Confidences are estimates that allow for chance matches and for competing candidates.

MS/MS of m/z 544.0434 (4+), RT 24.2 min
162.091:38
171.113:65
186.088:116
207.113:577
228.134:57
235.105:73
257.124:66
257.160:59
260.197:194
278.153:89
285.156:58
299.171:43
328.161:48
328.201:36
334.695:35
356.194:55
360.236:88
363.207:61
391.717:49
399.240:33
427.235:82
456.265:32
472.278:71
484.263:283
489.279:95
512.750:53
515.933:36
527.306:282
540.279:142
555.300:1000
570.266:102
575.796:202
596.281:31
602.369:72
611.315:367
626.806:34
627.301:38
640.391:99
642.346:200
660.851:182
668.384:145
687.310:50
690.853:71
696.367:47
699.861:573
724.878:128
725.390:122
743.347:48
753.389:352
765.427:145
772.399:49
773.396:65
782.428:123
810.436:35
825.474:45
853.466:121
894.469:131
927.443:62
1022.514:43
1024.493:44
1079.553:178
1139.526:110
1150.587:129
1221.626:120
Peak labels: 171.113 internal LG, 186.088 internal GQ, 228.134 internal LGG, 257.124 internal AGQ, 278.153 b7++, 285.156 internal GGAV, 299.171 internal GALG, 328.161 internal AAGQ, 334.695 b8++, 360.236 y3, 363.207 b9++, 391.717 b10++, 456.265 a6, 484.263 b6, 489.279 y4, 527.306 a7, 540.279 y9++, 555.300 b7, 575.796 y10++, 611.315 y11++, 640.391 a8, 660.851 y12++, 668.384 b8, 696.367 y13++, 724.878 y14++, 753.389 y15++, 765.427 y6, 782.428 b10, 825.474 a11, 853.466 b11, 894.469 y7, 1079.553 y9, 1150.587 y10, 1221.626 y11
What it could be: {"RAGAAGALGGAVAAGQEYIEGRK": 0.99}
Modified residues: none
Molecular formula: C92H153N31O30
Mass error: +2.1 ppm
Backbone bonds with an ion: 13 of 22
From protein: OAR protein (CCNA_00974, A0A0H3C6X0)
Taxon: Caulobacter vibrioides
Precursor neutral mass: 2172.144 Da
Residues whose order the peaks leave open: R1-G6, G15-Q16, Y18-I19, G21-K23

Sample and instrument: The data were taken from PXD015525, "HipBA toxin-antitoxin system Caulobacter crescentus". organism=Caulobacter vibrioides NA1000. Cells lysed by pressure disruption, TCA/acetone protein precipitation, Lys-C/trypsin digestion, SCX fractionation, Fe-IMAC phosphopeptide enrichment; nano-LC C18 reversed phase, Q Exactive data-dependent MS/MS, positive mode. Recorded for this sample: strain: NA1000; material: cells; genotype: wild type; time: exponential phase; medium: PYE; extract: SCX fraction, IMAC phosphopeptide enrichment. Protein digestion was performed with trypsin. Instrument: Q Exactive (fragmentation by HCD).